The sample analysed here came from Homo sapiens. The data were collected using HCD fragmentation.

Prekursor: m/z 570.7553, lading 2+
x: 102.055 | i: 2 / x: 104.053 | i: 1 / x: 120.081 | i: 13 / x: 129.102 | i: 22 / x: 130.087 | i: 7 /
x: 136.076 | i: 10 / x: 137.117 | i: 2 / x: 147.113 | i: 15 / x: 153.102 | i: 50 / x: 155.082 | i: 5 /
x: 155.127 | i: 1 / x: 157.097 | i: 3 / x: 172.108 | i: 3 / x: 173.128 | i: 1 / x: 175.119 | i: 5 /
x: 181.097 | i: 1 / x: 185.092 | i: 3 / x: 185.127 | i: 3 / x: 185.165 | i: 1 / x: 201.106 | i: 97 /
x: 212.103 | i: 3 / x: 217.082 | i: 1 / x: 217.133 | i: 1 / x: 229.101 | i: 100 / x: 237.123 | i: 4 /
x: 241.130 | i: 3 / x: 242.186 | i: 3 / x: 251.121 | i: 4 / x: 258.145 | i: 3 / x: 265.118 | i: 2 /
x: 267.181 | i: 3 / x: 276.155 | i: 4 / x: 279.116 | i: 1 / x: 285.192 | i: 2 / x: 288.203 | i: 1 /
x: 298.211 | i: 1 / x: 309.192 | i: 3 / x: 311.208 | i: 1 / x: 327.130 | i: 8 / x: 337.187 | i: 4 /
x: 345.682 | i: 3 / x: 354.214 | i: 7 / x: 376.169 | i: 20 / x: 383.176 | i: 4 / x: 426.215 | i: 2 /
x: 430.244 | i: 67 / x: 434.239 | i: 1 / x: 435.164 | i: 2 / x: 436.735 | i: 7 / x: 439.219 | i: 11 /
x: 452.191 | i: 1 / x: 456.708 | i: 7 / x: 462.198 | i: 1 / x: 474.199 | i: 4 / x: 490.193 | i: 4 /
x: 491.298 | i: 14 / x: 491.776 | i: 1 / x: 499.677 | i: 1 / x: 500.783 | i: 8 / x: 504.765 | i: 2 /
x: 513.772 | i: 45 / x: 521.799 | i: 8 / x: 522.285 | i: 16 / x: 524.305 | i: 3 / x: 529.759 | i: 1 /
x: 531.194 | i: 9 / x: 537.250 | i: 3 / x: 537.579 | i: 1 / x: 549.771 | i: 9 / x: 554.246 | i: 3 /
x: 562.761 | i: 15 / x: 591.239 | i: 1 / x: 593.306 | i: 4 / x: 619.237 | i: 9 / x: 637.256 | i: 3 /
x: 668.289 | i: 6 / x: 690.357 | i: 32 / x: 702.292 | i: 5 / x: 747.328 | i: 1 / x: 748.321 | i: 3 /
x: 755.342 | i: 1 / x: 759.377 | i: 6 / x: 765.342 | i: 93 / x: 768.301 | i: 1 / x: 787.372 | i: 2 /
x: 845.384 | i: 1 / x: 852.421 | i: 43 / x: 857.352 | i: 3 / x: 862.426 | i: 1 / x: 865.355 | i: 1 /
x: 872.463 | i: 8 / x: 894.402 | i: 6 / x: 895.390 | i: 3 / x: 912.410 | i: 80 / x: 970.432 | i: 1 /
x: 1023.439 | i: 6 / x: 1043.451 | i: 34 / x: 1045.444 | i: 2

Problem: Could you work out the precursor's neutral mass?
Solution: (m/z − 1.00728) × 2 = 1139.496 Da.

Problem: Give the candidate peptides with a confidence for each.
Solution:
- PMFPNDYEK - 99%

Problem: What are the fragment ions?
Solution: b2 229.101, a2 201.106, y6 765.342, y7 912.410, y8 1043.451, y1-H2O 129.102, b3 376.169, y1 147.113, immonium F 120.081, y3 439.219, immonium Y 136.076, internal-PNDYE 619.237, internal-PND 327.130, y1-NH3 130.087, y7++ 456.708, y5 668.289, y7-H2O 894.402, b6 702.292, internal-FPND 474.199, y6++ 383.176, internal-PNDY 490.193, y2 276.155, internal-MF-CO 251.121, y4 554.246, y2-H2O 258.145, internal-PN 212.103, y7-NH3 895.390, y6-NH3 748.321, immonium E 102.055, b7 865.355, internal-MF 279.116, immonium M 104.053, y6-H2O 747.328

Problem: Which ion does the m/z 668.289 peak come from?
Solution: The ion observed at m/z 668.289 is y5. It represents the last 5 residues (NDYEK), charge 1+.

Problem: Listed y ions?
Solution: y1, y2, y3, y4, y5, y6, y7 and y8.

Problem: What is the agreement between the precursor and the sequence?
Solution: Calculated m/z: 570.7551; error: +0.3 ppm.